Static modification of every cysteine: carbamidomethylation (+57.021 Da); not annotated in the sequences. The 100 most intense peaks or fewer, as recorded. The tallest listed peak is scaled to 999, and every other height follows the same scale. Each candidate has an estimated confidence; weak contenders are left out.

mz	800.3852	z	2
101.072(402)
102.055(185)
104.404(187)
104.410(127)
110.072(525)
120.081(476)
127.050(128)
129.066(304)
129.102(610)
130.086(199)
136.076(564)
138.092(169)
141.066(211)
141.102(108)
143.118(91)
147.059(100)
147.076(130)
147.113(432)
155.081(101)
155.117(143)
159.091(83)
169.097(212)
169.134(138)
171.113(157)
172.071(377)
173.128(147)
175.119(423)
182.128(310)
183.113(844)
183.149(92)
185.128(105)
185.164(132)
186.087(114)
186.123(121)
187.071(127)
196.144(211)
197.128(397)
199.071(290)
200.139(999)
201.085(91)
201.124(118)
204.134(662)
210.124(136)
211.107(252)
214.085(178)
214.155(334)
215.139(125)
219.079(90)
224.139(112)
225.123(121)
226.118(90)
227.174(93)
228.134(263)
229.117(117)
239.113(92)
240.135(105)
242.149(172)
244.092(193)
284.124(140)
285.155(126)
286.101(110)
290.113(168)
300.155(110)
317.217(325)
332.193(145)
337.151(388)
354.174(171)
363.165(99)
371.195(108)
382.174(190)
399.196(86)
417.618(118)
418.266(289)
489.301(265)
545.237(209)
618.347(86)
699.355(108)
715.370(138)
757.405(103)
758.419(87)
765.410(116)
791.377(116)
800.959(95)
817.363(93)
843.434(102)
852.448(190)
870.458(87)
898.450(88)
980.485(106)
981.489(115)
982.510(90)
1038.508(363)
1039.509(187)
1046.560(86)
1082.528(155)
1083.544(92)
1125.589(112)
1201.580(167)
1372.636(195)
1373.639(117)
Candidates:
1) QVGNYGESFEATLGK (near certain, 99%)
Mods: none
Theoretical neutral mass: 1598.7577 Da
Precursor mass error: -1.1 ppm
Explained intensity: 42%
Bonds covered: 13 of 14
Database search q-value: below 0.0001
Species: Bordetella bronchiseptica
Measured neutral mass: 1598.756 Da
Residues the ladder does not order: Q1-V2
Interpreted peaks: y1 at 147.11, y2 at 204.13, y3 at 317.22, y4 at 418.27, y5 at 489.30, y6 at 618.35, y7 at 765.41, y8 at 852.45, y9 at 981.49, y10 at 1038.51, y11 at 1201.58, y13 at 1372.64, b2 at 228.13, b3 at 285.16, b4 at 399.20, y1-H2O at 129.10, y1-NH3 at 130.09, y2-H2O at 186.12, b2-H2O at 210.12, b2-NH3 at 211.11, b4-NH3 at 382.17, b5-NH3 at 545.24, a1 at 101.07, a2 at 200.14, precursor-H2O^2+ at 791.38, immonium E at 102.06, immonium F at 120.08, immonium Y at 136.08, y10 13C at 1039.51, y13 13C at 1373.64
Likely interfering peptide: QLSSEILGM[Oxidation]QLVTHQTGPQGQK (3+, m/z 799.41): b2 at 242.15, y3 at 332.19, y7 at 715.37, y8 at 843.43, y9 at 980.49

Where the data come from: Source species: Bordetella bronchiseptica. Digestion was done with trypsin. Mass spectrometer: Q Exactive.